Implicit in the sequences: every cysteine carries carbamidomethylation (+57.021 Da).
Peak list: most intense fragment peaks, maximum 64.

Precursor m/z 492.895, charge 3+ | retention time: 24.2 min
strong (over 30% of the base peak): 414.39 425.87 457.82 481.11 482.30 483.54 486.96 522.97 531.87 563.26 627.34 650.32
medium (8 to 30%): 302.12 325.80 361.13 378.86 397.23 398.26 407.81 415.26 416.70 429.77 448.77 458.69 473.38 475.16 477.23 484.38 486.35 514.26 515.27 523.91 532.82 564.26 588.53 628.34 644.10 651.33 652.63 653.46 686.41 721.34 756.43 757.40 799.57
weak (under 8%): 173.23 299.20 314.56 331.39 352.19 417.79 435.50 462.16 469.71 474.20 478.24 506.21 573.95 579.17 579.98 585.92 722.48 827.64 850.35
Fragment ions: y4 = 506.21, y5 = 563.26, y6 = 650.32, y6^2+ = 325.80, y7 = 721.34, y7^2+ = 361.13, y8 = 850.35, y8^2+ = 425.87, y9^2+ = 482.30, y10^2+ = 531.87, y11^2+ = 588.53, b3 = 302.12, b5 = 514.26, b6 = 627.34, b7 = 756.43, b7^2+ = 378.86, b8^2+ = 414.39, b9^2+ = 457.82, y7-H2O^2+ = 352.19, y8-H2O^2+ = 416.70, y9-H2O^2+ = 473.38, b4-H2O = 397.23, b9-H2O^2+ = 448.77, b10-H2O^2+ = 477.23, y5 iso1 = 564.26, b6 iso1 = 628.34, y6 iso1 = 651.33, y7 iso1 = 722.48
Proposed sequence: GDEIVIEASGDDEK
ID confidence: 99%
Monoisotopic mass: 1475.6627 Da
Intensity explained: 61%
Cleavages seen: 8 of 13
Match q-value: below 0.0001
Observed mass: 1475.663 Da

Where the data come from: Sampled organism(s): Eubacterium limosum. Experimental condition: strain: ATCC 8486; material: cells; medium: defined medium with 50 mM proline betaine; treatment: growth substrate proline betaine. The digestion used trypsin. For these measurements the instrument was Orbitrap Fusion. Fragment tolerance: 0.5 m/z.